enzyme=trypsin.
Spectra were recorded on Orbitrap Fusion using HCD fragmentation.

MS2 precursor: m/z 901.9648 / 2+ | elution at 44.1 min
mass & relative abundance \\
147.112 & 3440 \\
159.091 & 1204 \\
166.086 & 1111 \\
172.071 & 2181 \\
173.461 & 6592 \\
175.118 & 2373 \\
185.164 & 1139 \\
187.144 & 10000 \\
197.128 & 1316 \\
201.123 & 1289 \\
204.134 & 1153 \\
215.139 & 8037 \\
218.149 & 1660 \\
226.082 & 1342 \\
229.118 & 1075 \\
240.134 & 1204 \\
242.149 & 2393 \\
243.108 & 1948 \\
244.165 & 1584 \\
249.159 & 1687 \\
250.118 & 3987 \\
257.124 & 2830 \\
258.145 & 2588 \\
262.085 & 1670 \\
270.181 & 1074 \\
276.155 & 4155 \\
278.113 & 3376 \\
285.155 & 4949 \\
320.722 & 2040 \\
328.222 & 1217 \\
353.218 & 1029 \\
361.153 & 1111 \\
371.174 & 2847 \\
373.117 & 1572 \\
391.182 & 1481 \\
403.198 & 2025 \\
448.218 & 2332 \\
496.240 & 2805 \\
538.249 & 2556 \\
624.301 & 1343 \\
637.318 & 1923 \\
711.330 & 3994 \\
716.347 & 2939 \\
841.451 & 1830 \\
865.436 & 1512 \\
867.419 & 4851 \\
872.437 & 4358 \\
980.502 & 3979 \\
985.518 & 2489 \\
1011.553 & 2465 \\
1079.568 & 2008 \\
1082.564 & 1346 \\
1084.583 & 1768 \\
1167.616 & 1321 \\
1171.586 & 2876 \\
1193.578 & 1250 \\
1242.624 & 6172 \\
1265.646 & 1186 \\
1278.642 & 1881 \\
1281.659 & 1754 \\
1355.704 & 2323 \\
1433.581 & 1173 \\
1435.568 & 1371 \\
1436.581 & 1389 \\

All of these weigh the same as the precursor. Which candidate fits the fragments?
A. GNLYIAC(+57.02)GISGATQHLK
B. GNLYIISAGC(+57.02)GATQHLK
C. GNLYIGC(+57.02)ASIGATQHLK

Choice A (GNLYIAC(+57.02)GISGATQHLK).

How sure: secure
Peak labels: 147.112: y_1, 841.451: y_8, 1011.553: y_10, 1171.586: y_11, 1242.624: y_12, 1355.704: y_13, 172.071: b_2, 285.155: b_3, 448.218: b_4